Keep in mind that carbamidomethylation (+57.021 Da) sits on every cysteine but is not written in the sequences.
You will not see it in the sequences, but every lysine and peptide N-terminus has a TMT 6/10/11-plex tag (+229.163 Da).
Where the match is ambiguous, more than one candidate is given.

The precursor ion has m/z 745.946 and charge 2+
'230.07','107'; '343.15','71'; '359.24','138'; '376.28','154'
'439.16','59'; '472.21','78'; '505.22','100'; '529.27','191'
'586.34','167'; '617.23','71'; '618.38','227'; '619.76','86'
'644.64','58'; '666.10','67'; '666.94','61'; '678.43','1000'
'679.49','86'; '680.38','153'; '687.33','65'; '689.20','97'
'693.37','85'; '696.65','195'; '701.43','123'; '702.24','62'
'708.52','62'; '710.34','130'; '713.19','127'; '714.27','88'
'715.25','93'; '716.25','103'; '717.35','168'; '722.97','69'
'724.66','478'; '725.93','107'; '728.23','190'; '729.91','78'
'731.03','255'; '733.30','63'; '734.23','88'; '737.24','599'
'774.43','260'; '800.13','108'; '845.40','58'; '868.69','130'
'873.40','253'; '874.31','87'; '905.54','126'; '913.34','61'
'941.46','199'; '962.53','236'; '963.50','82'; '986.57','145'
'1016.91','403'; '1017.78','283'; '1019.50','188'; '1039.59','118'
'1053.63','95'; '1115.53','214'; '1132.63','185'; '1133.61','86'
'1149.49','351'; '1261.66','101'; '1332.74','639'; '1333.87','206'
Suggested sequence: ELNMGVLEK
Probability: 0.99
Molecular formula: C60[13C]8H117N13[15N]2O19S
Calculated monoisotopic mass: 1489.8580 Da
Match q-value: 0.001
From protein: Probable phosphoglycerate mutase GpmB (gpmB, P0A7A3)
Residues: 82-90
Species: Escherichia coli
Observed mass: 1489.877 Da
Identified fragments: 376.28 = y1 | 472.21 = b2 | 505.22 = y2 | 586.34 = b3 | 618.38 = y3 | 717.35 = b4 or y4 | 737.24 = precursor-H2O++ | 774.43 = y5 | 845.40 = a6 | 873.40 = b6 | 874.31 = b6 isotope | 905.54 = y6 | 986.57 = b7 | 1019.50 = y7 | 1115.53 = b8 | 1132.63 = y8 | 1133.61 = y8 isotope

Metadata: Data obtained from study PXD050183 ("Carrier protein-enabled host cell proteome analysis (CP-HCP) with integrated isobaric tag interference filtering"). Taxon: Escherichia coli. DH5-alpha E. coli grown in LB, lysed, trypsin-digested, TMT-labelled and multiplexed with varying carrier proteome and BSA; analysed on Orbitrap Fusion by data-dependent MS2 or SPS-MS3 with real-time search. Sample details: strain: DH5-alpha; material: cell lysate digest; medium: LB broth. Proteolysis: trypsin. MS/MS on Orbitrap Fusion, fragmentation by CID. Expect fragment mass errors of up to 0.5 m/z.